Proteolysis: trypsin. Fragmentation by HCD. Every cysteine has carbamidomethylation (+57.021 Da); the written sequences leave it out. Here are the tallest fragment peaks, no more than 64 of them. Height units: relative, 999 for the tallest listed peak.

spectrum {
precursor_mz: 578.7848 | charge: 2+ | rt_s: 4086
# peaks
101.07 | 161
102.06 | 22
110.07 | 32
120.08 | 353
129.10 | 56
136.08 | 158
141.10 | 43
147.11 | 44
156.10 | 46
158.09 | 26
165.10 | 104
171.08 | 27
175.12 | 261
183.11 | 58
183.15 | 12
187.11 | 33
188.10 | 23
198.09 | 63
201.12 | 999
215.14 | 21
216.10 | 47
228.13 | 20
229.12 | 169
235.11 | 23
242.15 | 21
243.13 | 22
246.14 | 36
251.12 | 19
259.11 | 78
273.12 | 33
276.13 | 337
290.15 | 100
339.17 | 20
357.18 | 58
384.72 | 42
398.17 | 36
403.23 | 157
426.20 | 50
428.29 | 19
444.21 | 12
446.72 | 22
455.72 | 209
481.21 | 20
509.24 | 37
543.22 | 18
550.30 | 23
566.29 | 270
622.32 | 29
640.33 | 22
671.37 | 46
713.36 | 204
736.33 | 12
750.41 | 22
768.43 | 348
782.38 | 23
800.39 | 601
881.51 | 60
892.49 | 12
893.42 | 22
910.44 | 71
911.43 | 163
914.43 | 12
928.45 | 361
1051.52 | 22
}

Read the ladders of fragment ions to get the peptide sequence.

The 2+ precursor at m/z 578.7848 corresponds to a neutral mass of 1155.555 Da.

Beginning at water plus a proton (19.018), read the y ions from the C-terminus:
y1 175.12: +156.10 = R
y2 290.15: +115.03 = D
y3 403.23: +113.08 = L/I
y4 566.29: +163.06 = Y
y5 713.36: +147.07 = F
y6 800.39: +87.03 = S
y7 928.45: +128.06 = Q
Subtract the last y ion from the whole peptide (MH+): 228.11 = perhaps D + L/I, or E + V, or M + P (order unknown)

The b series goes from the N-terminus, and its starting value is a proton (1.007):
b2 229.12: +228.11 = perhaps D + L/I, or E + V, or M + P (order unknown)
b3 357.18: +128.06 = Q
b4 444.21: +87.03 = S

Putting the steps together: (228.11 Da)QSFYLDR. This is not a full sequence. L stands for leucine or isoleucine, which have the same mass.

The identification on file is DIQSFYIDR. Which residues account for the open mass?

228.11 Da is DI, whose residues add up to 228.111.
Whole peptide: calculated 1155.556 Da, measured 1155.555.

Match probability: 0.99
Marked peaks: 201.12 (a2) | 800.39 (y6) | 928.45 (y7) | 120.08 (imm. F) | 566.29 (y4) | 175.12 (y1) | 455.72 (y7-H2O++) | 713.36 (y5) | 229.12 (b2) | 911.43 (y7-NH3) | 101.07 (imm. Q) | 136.08 (imm. Y) | 403.23 (y3) | 290.15 (y2) | 910.44 (y7-H2O) | 198.09 (internal QS-H2O) | 357.18 (b3) | 426.20 (b4-H2O) | 216.10 (internal QS) | 398.17 (internal SFY) | 273.12 (y2-NH3) | 158.09 (y1-NH3) | 188.10 (internal QS-CO) | 782.38 (y6-H2O) | 235.11 (internal SF) | 242.15 (internal IQ) | 339.17 (b3-H2O) | 444.21 (b4) | 736.33 (b6-H2O)